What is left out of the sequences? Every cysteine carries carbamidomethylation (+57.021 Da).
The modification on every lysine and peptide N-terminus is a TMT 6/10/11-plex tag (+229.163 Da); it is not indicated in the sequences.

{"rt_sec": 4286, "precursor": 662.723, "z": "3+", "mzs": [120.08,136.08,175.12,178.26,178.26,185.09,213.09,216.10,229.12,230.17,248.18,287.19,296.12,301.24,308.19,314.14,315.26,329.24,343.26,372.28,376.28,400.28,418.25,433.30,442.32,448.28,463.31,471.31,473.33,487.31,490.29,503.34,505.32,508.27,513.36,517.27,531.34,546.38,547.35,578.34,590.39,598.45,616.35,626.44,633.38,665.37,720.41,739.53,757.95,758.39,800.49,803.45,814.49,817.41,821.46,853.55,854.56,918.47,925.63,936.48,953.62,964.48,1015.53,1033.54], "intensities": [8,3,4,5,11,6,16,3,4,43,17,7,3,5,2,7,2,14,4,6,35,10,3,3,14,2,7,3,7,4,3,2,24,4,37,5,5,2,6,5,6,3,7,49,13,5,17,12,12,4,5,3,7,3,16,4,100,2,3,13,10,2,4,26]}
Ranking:
1. VLALLDVPDTSQEK: 0.99
Chemical formula: C83[13C]8H154N18[15N]2O28; Calculated mass: 1985.1451 Da; Backbone bonds with an ion: 13 of 13; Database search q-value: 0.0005; Measured neutral mass: 1985.147 Da; Stretches of unproven order: none
Annotated peaks:
854.56	b6
626.44	b4
230.17	cleaved tag
513.36	b3
376.28	y1
1033.54	y7
505.32	y2
720.41	y4
213.09	internal PD
821.46	y5
442.32	b2
329.24	b1
633.38	y3
936.48	y6
739.53	b5
953.62	b7
616.35	y3-NH3
314.14	internal PDT
185.09	internal PD-CO
517.27	y7^2
301.24	a1
229.12	internal LD
1015.53	y7-H2O
508.27	y7-H2O^2
487.31	y2-H2O
296.12	internal PDT-H2O
598.45	a4
803.45	y5-H2O
925.63	a7
216.10	internal SQ
918.47	y6-H2O
308.19	y3-H2O^2

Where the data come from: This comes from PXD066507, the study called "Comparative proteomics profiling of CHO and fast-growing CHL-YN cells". The sample was obtained from Cricetulus griseus. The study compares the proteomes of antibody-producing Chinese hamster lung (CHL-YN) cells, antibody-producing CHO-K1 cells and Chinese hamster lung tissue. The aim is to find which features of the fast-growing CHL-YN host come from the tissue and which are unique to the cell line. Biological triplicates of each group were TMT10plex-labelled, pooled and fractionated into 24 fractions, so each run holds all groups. Sample conditions: tmt channels: CHO-K1-IgG cells, CHL-YN-IgG cells, lung tissue (triplicates); fraction: 24. Protease for the digest: trypsin. Which instrument and fragmentation? Orbitrap Fusion Lumos and HCD.